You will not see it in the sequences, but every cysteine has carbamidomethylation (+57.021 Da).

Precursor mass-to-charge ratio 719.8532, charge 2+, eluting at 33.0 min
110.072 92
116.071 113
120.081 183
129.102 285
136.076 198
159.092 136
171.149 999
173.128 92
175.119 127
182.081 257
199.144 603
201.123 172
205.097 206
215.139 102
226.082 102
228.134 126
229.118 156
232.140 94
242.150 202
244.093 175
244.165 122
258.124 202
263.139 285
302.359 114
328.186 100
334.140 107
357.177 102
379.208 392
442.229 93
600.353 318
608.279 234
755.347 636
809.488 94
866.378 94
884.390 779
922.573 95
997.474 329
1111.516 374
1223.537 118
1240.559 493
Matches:
1. VVENLEFNDFGR [99%]
Mods: none
Molecular formula: C64H95N17O21
Precursor mass error: +2.1 ppm
Bonds covered: 9 of 11
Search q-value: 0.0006
From protein: Malate dehydrogenase (mdh, Q5ZT13)
Residues: 295-306
Precursor neutral mass: 1437.692 Da
Residues the ladder does not order: N8-D9
Annotation: a_2+ at 171.149, y_7+ at 884.390, y_6+ at 755.347, b_2+ at 199.144, y_10+ at 1240.559, y_3+ at 379.208, y_9+ at 1111.516, y_8+ at 997.474, y_5+ at 608.279, FG internal at 205.097, imm F at 120.081, EN internal at 244.093, VE-CO internal at 201.123, VE internal at 229.118, y_1+ at 175.119, NL internal at 228.134, y_10-NH3+ at 1223.537, ENL internal at 357.177, EN-H2O internal at 226.082, b_3+ at 328.186, y_7-H2O+ at 866.378, y_2+ at 232.140, b_4+ at 442.229

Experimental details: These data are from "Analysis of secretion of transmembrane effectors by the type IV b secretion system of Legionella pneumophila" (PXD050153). The sample analysed here came from Legionella pneumophila. Enzyme: trypsin. Mass spectrometer Q Exactive, fragmentation HCD.